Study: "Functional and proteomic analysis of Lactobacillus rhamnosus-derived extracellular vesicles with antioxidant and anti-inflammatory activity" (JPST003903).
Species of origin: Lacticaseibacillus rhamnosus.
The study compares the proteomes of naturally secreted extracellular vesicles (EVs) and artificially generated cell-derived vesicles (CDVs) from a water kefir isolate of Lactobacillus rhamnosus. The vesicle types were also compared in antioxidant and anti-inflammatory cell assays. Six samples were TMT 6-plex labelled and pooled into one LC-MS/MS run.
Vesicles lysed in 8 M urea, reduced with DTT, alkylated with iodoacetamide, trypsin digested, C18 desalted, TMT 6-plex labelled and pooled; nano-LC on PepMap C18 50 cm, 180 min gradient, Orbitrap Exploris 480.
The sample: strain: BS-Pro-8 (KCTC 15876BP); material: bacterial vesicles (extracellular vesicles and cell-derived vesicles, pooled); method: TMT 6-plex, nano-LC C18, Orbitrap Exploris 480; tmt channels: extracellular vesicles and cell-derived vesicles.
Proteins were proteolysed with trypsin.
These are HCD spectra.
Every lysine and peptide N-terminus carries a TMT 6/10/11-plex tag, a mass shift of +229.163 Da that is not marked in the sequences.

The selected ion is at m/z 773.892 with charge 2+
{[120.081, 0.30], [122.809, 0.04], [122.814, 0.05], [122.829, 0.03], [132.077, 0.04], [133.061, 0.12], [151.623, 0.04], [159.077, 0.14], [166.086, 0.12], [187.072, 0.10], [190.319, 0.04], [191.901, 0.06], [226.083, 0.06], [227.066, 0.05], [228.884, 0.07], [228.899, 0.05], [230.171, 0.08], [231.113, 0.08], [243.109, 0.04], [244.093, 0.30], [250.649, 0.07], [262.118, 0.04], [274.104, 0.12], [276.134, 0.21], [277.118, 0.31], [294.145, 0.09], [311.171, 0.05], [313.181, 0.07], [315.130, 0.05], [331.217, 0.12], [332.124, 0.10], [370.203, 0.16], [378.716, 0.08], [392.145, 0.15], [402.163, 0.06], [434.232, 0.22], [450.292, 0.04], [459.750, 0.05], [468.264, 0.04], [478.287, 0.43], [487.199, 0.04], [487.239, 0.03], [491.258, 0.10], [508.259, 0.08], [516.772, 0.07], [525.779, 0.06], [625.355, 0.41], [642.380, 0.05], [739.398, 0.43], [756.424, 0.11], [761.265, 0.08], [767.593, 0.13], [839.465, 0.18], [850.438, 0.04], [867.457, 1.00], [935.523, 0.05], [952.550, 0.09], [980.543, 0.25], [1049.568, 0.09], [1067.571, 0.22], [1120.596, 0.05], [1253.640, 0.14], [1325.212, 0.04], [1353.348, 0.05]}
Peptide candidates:
#1 TFFNQLSADQF - 99%
Modified residues: only the fixed ones
Bond coverage: 9 of 10
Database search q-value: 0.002
Stretches of unproven order: A8-D9
Ion assignments: 120.081: Imm-F | 159.077: int(SA) | 166.086: y1 | 187.072: int(AD) | 230.171: cleaved tag | 243.109: int(NQ) | 244.093: int(DQ) | 262.118: int(FN) | 274.104: int(SAD) | 276.134: y2-H2O | 277.118: y2-NH3 | 294.145: y2 | 315.130: int(ADQ) | 331.217: b1 | 392.145: y3-NH3 | 402.163: int(SADQ) | 450.292: a2 | 478.287: b2 | 625.355: b3 | 739.398: b4 | 839.465: a5 | 850.438: b5-NH3 | 867.457: b5 | 952.550: a6 | 980.543: b6 | 1049.568: b7-H2O | 1067.571: b7 | 1120.596: b8-H2O | 1253.640: b9